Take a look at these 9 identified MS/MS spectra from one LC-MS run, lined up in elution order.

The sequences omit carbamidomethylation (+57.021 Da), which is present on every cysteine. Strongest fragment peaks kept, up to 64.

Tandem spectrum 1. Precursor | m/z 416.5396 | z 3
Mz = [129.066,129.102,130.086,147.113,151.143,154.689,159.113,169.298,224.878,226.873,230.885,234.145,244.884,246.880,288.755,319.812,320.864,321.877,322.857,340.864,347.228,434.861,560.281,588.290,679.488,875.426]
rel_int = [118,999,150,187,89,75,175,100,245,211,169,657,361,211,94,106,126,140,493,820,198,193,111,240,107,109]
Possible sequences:
  AGDKNGDNQLSK as its M+1 isotope, very high
Mods: none; Protein match: Calcium-binding protein 4a (cbpD1, Q54RF4)
Labelled peaks: [(147.113, "y1"), (234.145, "y2"), (347.228, "y3"), (875.426, "y8"), (588.290, "y11(2+)"), (129.066, "b2"), (129.102, "y1-H2O"), (130.086, "y1-NH3")]

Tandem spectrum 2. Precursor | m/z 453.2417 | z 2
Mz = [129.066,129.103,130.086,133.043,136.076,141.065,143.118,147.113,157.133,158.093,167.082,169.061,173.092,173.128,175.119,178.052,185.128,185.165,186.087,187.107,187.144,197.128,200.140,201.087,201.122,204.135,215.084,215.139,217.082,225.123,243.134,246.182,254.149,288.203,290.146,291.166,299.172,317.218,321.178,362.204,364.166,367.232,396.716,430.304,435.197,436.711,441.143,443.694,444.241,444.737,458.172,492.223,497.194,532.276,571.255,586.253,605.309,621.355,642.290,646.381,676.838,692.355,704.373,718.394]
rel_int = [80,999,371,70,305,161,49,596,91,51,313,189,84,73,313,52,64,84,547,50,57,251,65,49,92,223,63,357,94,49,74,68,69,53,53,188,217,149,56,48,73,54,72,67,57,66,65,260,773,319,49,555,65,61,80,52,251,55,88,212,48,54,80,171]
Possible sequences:
  ANLLGAGCK as its M+2 isotope, high
Mods: only the fixed ones; Protein match: proline--tRNA ligase (proS, Q54Q07)
Labelled peaks: [(147.113, "y1"), (364.166, "y3"), (435.197, "y4"), (492.223, "y5"), (605.309, "y6"), (718.394, "y7"), (186.087, "b2"), (299.172, "b3"), (129.103, "y1-H2O"), (130.086, "y1-NH3"), (169.061, "b2-NH3"), (158.093, "a2"), (133.043, "immonium C(cam)")]

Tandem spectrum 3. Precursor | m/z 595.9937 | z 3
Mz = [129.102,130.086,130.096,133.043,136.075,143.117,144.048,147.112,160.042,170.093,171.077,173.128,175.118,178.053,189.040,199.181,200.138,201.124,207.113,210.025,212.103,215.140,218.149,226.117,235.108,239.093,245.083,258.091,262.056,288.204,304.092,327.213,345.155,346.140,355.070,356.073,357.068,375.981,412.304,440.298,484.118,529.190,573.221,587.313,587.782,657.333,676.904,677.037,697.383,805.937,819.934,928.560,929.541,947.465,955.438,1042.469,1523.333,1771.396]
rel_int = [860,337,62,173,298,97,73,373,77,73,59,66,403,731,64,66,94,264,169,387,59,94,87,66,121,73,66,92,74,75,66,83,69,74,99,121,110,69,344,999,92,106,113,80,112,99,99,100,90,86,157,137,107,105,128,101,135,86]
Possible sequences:
  RGLLPCCGSTVRPIAK as its M+1 isotope, high
Mods: only the fixed ones; Protein match: Putative uncharacterized protein DDB_G0288137 (DDB_G0288137, Q54JD2)
Labelled peaks: [(147.112, "y1"), (218.149, "y2"), (928.560, "y9"), (327.213, "b3"), (440.298, "b4"), (697.383, "b6"), (819.934, "b15(2+)"), (129.102, "y1-H2O"), (130.086, "y1-NH3"), (200.138, "y2-H2O"), (201.124, "y2-NH3"), (805.937, "y15-H2O(2+)"), (412.304, "a4"), (133.043, "immonium C(cam)")]

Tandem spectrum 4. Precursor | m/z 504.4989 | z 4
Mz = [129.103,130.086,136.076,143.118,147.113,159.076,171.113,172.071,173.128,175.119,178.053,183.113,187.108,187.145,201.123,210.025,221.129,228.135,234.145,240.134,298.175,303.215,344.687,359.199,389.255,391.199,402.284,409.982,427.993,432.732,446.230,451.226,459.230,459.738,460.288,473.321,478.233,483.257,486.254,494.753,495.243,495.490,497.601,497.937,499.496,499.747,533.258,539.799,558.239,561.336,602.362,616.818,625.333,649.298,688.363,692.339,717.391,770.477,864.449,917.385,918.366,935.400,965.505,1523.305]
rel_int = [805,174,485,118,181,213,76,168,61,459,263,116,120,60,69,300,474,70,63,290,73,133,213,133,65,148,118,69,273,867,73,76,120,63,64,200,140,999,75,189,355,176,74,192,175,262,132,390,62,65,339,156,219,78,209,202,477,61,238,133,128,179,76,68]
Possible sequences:
  KFDSNGDGNITFDEAVKR as its M+2 isotope, very high
Mods: none; Protein match: Calcium-binding protein A (cbpA, P42529)
Labelled peaks: [(175.119, "y1"), (303.215, "y2"), (402.284, "y3"), (473.321, "y4"), (602.362, "y5"), (717.391, "y6"), (359.199, "y6(2+)"), (432.732, "y7(2+)"), (965.505, "y8"), (483.257, "y8(2+)"), (539.799, "y9(2+)"), (625.333, "y11(2+)"), (391.199, "b3"), (478.233, "b4"), (649.298, "b6"), (616.818, "y11-NH3(2+)"), (917.385, "b9-H2O"), (918.366, "b9-NH3"), (499.496, "p-H2O(4+)"), (499.747, "p-NH3(4+)"), (143.118, "int(AV-CO)"), (171.113, "int(AV)"), (172.071, "int(NG)"), (228.135, "int(NI)")]

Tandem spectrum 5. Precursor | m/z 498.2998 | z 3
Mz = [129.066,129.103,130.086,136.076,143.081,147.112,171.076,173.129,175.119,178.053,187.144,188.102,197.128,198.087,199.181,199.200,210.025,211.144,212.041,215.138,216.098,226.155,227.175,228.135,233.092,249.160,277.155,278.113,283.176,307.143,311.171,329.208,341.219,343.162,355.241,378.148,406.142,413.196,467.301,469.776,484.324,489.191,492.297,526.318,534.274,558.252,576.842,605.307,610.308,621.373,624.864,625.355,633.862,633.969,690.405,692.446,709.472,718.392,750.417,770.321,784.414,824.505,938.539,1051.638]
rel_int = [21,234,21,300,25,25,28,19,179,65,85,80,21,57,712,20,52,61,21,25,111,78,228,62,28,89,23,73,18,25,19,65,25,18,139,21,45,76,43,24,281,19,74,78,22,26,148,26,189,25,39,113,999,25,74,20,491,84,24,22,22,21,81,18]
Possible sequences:
  LINTLNDPKPLVR, very high
Mods: none; Precursor error: +0.2 ppm; Protein match: Transportin (tnpo, Q55CQ7); Cleavage: one end was not made by the enzyme
Labelled peaks: [(175.119, "y1"), (484.324, "y4"), (709.472, "y6"), (355.241, "y6(2+)"), (824.505, "y7"), (938.539, "y8"), (469.776, "y8(2+)"), (1051.638, "y9"), (526.318, "y9(2+)"), (576.842, "y10(2+)"), (633.862, "y11(2+)"), (690.405, "y12(2+)"), (227.175, "b2"), (341.219, "b3"), (784.414, "b7"), (467.301, "y4-NH3"), (692.446, "y6-NH3"), (624.864, "y11-H2O(2+)"), (625.355, "y11-NH3(2+)"), (199.181, "a2"), (492.297, "p-H2O(3+)"), (187.144, "int(TL-CO)"), (188.102, "int(NT-CO)"), (197.128, "int(TL-H2O)"), (198.087, "int(NT-H2O)"), (211.144, "int(PL)"), (215.138, "int(TL)"), (216.098, "int(NT)"), (226.155, "int(PK)"), (228.135, "int(IN)"), (343.162, "int(LND)")]

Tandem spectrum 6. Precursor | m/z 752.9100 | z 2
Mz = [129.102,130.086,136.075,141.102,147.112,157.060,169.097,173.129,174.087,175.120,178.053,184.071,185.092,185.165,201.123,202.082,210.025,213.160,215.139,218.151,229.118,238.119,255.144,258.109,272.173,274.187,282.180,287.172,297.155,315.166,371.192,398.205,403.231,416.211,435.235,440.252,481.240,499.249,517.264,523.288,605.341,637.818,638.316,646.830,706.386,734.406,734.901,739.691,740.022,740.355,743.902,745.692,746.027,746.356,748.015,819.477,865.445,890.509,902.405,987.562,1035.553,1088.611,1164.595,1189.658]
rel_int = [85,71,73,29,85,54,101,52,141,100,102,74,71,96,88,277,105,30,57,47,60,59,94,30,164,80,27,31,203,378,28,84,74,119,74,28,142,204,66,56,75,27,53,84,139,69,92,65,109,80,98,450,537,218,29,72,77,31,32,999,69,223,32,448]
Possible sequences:
  NSITTPAITGLYPR as its M+1 isotope, very high
Mods: none; Protein match: Bacterial transferase hexapeptide repeat-containing protein (DDB_G0278597, Q54YS4)
Labelled peaks: [(175.120, "y1"), (272.173, "y2"), (435.235, "y3"), (605.341, "y5"), (706.386, "y6"), (819.477, "y7"), (890.509, "y8"), (987.562, "y9"), (1088.611, "y10"), (1189.658, "y11"), (202.082, "b2"), (315.166, "b3"), (416.211, "b4"), (517.264, "b5"), (255.144, "y2-NH3"), (184.071, "b2-H2O"), (297.155, "b3-H2O"), (398.205, "b4-H2O"), (499.249, "b5-H2O"), (174.087, "a2"), (287.172, "a3"), (743.902, "p-NH3(2+)"), (141.102, "int(PA-CO)"), (169.097, "int(PA)"), (173.129, "int(SI-CO)"), (201.123, "int(SI)"), (215.139, "int(IT)"), (282.180, "int(PAI)"), (371.192, "int(TTPA)"), (440.252, "int(PAITG)"), (136.075, "immonium Y")]

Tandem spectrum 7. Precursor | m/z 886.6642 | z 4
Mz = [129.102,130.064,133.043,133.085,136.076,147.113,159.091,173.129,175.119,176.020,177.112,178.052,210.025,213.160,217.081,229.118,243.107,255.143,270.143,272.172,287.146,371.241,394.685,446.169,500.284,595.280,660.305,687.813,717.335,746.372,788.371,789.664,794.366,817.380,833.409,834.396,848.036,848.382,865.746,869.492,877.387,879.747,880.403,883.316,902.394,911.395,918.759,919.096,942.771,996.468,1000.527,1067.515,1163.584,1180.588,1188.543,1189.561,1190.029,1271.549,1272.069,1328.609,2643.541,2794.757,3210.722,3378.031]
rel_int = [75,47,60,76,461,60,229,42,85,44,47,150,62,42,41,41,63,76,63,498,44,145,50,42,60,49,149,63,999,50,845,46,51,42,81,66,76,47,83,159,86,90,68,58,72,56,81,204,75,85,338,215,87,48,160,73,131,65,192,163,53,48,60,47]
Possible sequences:
  NKGTNTIDGSEAWCSSIVDTNQYIVAGCEVPR as its M+2 isotope, high
Mods: only the fixed ones
Labelled peaks: [(175.119, "y1"), (272.172, "y2"), (371.241, "y3"), (500.284, "y4"), (660.305, "y5"), (717.335, "y6"), (788.371, "y7"), (394.685, "y7(2+)"), (1000.527, "y9"), (1163.584, "y10"), (1188.543, "b12"), (687.813, "b13(2+)"), (911.395, "b17(2+)"), (1190.029, "b22(2+)"), (1271.549, "b23(2+)"), (255.143, "y2-NH3"), (902.394, "b17-H2O(2+)"), (213.160, "int(IV)"), (217.081, "int(SE)"), (229.118, "int(ID)"), (243.107, "int(NQ)"), (446.169, "int(GCEV)"), (133.043, "immonium C(cam)"), (136.076, "immonium Y"), (159.091, "immonium W")]

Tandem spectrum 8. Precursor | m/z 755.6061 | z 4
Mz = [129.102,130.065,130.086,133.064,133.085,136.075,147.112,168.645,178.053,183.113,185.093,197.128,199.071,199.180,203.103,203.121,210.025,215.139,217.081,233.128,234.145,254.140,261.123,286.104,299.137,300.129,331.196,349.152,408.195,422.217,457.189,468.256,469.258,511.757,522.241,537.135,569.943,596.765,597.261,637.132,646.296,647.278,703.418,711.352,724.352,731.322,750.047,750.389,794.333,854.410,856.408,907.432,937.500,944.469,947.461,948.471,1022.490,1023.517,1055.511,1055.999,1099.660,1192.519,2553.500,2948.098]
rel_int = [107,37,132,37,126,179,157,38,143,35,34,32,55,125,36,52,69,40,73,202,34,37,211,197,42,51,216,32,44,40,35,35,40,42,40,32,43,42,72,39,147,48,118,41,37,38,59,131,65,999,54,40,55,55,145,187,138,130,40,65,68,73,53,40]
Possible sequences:
  TTNENSFLSESVPYFNYSGPSNIHPSK as its M+3 isotope, high
Mods: none; Protein match: Uncharacterized protein (DDB_G0267828, Q55G46)
Labelled peaks: [(147.112, "y1"), (234.145, "y2"), (331.196, "y3"), (468.256, "y4"), (1023.517, "y10"), (724.352, "y13(2+)"), (854.410, "y15(2+)"), (569.943, "y15(3+)"), (947.461, "y17(2+)"), (203.103, "b2"), (794.333, "b7"), (129.102, "y1-H2O"), (130.086, "y1-NH3"), (185.093, "b2-H2O"), (299.137, "b3-H2O"), (1192.519, "b11-H2O"), (197.128, "int(VP)"), (199.071, "int(SE-H2O)"), (217.081, "int(SE)"), (233.128, "int(PY-CO)"), (261.123, "int(PY)"), (349.152, "int(NSF)"), (408.195, "int(PYF)"), (136.075, "immonium Y")]

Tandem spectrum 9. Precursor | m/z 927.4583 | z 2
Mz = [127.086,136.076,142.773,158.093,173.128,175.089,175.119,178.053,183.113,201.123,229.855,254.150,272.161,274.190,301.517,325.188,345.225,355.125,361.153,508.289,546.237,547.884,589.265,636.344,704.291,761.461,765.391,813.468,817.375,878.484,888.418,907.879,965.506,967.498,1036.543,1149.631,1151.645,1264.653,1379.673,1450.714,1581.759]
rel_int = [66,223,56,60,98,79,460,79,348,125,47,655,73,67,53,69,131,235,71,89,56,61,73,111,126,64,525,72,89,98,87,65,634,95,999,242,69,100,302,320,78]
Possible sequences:
  ISAMADDIASIEQYAVR as its M+1 isotope, very high
Mods: none; Protein match: T-complex protein 1 subunit epsilon (cct5, Q54TD3)
Labelled peaks: [(175.119, "y1"), (274.190, "y2"), (345.225, "y3"), (508.289, "y4"), (636.344, "y5"), (765.391, "y6"), (965.506, "y8"), (1036.543, "y9"), (1149.631, "y10"), (1264.653, "y11"), (1379.673, "y12"), (1450.714, "y13"), (1581.759, "y14"), (201.123, "b2"), (272.161, "b3"), (589.265, "b6"), (704.291, "b7"), (817.375, "b8"), (888.418, "b9"), (158.093, "y1-NH3"), (183.113, "b2-H2O"), (254.150, "b3-H2O"), (173.128, "a2"), (361.153, "int(SAMA)"), (136.076, "immonium Y")]

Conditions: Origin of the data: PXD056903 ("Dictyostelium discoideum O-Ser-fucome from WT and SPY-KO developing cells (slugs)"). The specimen is from Dictyostelium discoideum. Anti-FOS antibody bead immunoprecipitation from CHAPS lysate, elution with methylfucoside in urea, reduction, alkylation, LysC/trypsin digestion, C18 cleanup; nanoLC 75 min gradient, Q Exactive Plus, stepped HCD, top 20. Sample details: strain: AX3; genotype: wild type; treatment: immunoprecipitation with anti-O-Ser-fucose antibody; extract: anti-FOS immunoprecipitate. Digested with trypsin. Acquisition details: instrument Q Exactive Plus, fragmentation HCD.